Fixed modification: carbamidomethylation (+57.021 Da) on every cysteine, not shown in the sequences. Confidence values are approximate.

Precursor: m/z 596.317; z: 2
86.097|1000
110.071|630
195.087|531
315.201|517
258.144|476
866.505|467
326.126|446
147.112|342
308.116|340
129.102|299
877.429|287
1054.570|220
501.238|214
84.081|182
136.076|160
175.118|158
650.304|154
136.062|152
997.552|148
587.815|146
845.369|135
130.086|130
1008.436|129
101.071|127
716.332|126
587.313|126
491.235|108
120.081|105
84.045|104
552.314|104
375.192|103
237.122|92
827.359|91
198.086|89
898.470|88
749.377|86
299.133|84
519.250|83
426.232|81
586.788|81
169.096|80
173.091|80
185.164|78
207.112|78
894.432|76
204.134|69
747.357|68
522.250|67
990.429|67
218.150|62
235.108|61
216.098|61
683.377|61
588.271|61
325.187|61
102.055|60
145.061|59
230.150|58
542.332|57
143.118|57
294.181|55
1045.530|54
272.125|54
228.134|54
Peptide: HGMPVQVQPAK, 0.99
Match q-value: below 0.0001
Residues the ladder does not order: P4-V5
Fragment assignments:
84.045: immonium Q-NH3
84.081: immonium K-NH3
101.071: immonium Q
110.071: immonium H
129.102: y1-H2O
130.086: y1-NH3
147.112: y1
169.096: int. PA
195.087: b2
218.150: y2
228.134: int. VQ
308.116: b3-H2O
315.201: y3
325.187: int. PVQ
326.126: b3
375.192: b7^2
426.232: y4-NH3
522.250: b5
542.332: y5
552.314: int. PVQVQ
587.313: prec-H2O^2
587.815: prec-NH3^2
650.304: b6
749.377: b7
866.505: y8
877.429: b8
997.552: y9
1045.530: b10
1054.570: y10

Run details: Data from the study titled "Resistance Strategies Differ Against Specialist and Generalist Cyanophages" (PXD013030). The study examines how naturally resistant marine Synechococcus cyanobacteria resist infection by specialist and generalist cyanophages, and whether resistance acts outside the cell (blocking entry) or inside it (arrest during infection). Proteomics was run on cyanobacterial cultures infected with cyanophages, plus an uninfected culture. Peptides were generated by digestion with trypsin. Mass spectrometer Q Exactive, fragmentation HCD.